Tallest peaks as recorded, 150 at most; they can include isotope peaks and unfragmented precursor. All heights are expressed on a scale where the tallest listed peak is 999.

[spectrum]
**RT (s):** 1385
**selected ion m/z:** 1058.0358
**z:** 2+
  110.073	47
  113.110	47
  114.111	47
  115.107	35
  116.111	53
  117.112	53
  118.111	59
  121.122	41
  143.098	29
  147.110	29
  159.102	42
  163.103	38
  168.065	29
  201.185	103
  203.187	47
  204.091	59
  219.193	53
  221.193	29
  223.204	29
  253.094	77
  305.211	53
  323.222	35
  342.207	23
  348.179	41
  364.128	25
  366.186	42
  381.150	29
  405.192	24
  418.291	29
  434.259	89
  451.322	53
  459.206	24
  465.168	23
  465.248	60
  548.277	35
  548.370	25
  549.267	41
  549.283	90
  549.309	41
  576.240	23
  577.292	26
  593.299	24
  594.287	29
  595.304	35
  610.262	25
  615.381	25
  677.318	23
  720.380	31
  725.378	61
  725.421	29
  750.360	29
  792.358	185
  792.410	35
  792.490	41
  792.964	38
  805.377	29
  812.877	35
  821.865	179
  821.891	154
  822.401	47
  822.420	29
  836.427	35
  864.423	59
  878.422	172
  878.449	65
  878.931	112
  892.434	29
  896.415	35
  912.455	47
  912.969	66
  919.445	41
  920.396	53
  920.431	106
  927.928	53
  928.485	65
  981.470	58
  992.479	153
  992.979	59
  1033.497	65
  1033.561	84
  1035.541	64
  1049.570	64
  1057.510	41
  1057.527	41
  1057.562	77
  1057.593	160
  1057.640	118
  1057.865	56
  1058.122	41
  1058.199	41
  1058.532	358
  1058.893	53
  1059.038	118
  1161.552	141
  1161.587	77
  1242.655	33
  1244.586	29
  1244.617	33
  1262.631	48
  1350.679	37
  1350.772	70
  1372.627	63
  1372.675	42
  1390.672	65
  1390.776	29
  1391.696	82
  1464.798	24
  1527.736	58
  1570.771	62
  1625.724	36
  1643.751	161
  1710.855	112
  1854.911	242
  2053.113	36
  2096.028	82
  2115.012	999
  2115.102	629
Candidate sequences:
  [iTRAQ8plex]-EDQDQIQTQHDLVEL, 0.99
PTMs: an iTRAQ 8-plex tag on the N-terminus; Elemental formula: C82[13C]7H143N24[15N]O34; Mass error: +6.4 ppm; Measured neutral mass: 2114.057 Da; Residues the ladder does not order: Q3-D4
Assignments: imm H at 110.073; tag reporter at 113.110; tag reporter at 114.111; tag reporter at 115.107; tag reporter at 116.111; tag reporter at 117.112; tag reporter at 118.111; tag reporter at 121.122; intact tag at 305.211; y3-H2O at 342.207; int. QHD at 381.150; b1 at 434.259; int. HDLV at 465.248; b2 at 549.283; y6 at 725.378; b4 at 792.358; b11-H2O++ at 812.877; b11++ at 821.891; y7-NH3 at 836.427; b12++ at 878.422; b12++ isotope at 878.931; a5 at 892.434; b13-NH3++ at 919.445; b5 at 920.431; b14++ at 992.479; b14++ isotope at 992.979; b6 at 1033.497; b7 at 1161.552; b8-H2O at 1244.617; b8 at 1262.631; b9-H2O at 1372.675; b9 at 1390.672; b10 at 1527.736; b11-NH3 at 1625.724; b13 at 1854.911

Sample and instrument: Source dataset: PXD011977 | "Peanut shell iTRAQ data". Source species: Arachis hypogaea. Conditions of this sample: run type: fraction series; material: shell; extract: high-pH reversed-phase peptide fraction; itraq channels: mixed treatment conditions. Enzyme: trypsin. MS instrument: TripleTOF 5600.